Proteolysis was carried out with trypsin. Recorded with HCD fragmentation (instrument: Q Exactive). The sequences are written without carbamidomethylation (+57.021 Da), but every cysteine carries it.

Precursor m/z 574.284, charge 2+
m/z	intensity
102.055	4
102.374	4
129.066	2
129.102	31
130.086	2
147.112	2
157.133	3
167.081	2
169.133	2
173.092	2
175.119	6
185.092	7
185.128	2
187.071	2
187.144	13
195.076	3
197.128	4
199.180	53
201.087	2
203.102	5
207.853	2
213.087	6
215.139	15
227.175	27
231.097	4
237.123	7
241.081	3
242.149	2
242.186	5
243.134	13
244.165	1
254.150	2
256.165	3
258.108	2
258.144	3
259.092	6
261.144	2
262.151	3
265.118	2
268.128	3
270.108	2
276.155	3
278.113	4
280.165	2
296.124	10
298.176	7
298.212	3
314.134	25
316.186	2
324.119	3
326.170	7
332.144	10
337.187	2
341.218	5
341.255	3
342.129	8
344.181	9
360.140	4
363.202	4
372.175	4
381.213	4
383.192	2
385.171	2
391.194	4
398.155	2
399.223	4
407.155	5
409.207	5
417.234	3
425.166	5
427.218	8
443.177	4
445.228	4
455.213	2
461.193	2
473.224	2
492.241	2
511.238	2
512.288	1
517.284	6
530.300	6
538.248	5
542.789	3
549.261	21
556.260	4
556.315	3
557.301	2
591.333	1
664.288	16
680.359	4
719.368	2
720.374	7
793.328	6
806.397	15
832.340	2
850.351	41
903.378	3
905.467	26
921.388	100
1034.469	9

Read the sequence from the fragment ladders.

The precursor, m/z 574.284 with charge state 2+, has neutral mass 1146.553 Da.

y ions in order from the C-terminus, measured from water plus a proton (19.018):
y1 175.119: +156.101 = R
y3 391.194: +216.075 = a mass that would fit D + T, or E + S
y4 492.241: +101.047 = T
y5 549.261: +57.020 = G
y6 664.288: +115.027 = D
y7 793.328: +129.040 = E
y8 850.351: +57.023 = G
y9 921.388: +71.037 = A
y10 1034.469: +113.081 = L/I
Delta mass, final y ion to intact peptide (MH+): 113.09 = L/I

We read the b series from the N-terminus, starting from a proton (1.007):
b2 227.175: +226.168 = maybe L/I + L/I
b3 298.212: +71.037 = A

What the steps support is LLAGEDGT[216.075 Da]R; they leave the rest open. I and L are not distinguished.

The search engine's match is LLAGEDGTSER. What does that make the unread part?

- SE: calculated 216.075, observed 216.075
Total: 1146.552 Da calculated, 1146.553 Da from the precursor.

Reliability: 0.99
Peak assignments: [(175.119, "y1"), (391.194, "y3"), (492.241, "y4"), (549.261, "y5"), (664.288, "y6"), (793.328, "y7"), (850.351, "y8"), (921.388, "y9"), (461.193, "y9++"), (1034.469, "y10"), (227.175, "b2"), (298.212, "b3"), (832.340, "y8-H2O"), (903.378, "y9-H2O"), (199.180, "a2"), (129.066, "internal AG"), (157.133, "internal LA-CO"), (185.128, "internal LA"), (187.071, "internal GE"), (242.149, "internal LAG"), (258.108, "internal AGE"), (102.055, "imm E")]